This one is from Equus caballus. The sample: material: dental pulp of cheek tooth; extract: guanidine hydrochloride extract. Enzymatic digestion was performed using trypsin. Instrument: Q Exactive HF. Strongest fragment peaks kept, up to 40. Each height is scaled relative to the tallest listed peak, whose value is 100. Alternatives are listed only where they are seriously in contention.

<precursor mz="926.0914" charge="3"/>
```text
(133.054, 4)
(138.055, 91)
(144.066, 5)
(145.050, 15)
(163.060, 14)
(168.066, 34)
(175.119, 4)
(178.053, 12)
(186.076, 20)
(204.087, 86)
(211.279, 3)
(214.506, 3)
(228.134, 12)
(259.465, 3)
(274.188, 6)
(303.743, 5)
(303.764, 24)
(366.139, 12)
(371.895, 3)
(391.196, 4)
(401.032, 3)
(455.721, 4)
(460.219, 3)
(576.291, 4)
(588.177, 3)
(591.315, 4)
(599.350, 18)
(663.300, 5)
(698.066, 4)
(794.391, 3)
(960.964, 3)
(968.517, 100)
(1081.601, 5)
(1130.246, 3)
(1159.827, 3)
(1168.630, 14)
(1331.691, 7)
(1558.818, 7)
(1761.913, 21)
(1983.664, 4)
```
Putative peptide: LN[+1216.4229]YSLPSGQPVEVR via the M+1 peak
Match probability: 90%
Also possible: -
Theoretical neutral mass: 2774.2380 Da
Bond coverage: 7 of 13
From protein: Tenascin (TNC, A0A3Q2HD92)
Residues: 1017-1030
Observed mass: 2775.252 Da (M+1 peak)
Marked peaks: 968.517 y9, 138.055 HexNAc fragment oxonium, 204.087 HexNAc oxonium, 168.066 HexNAc-2H2O oxonium, 1761.913 Y1, 186.076 HexNAc-H2O oxonium, 599.350 y5, 1168.630 y11, 366.139 HexHexNAc oxonium, 228.134 b2, 1331.691 y12, 1558.818 Y0, 274.188 y2, 144.066 HexNAc fragment oxonium, 1081.601 y10, 175.119 y1, 591.315 b5, 391.196 b3, 460.219 b4-H2O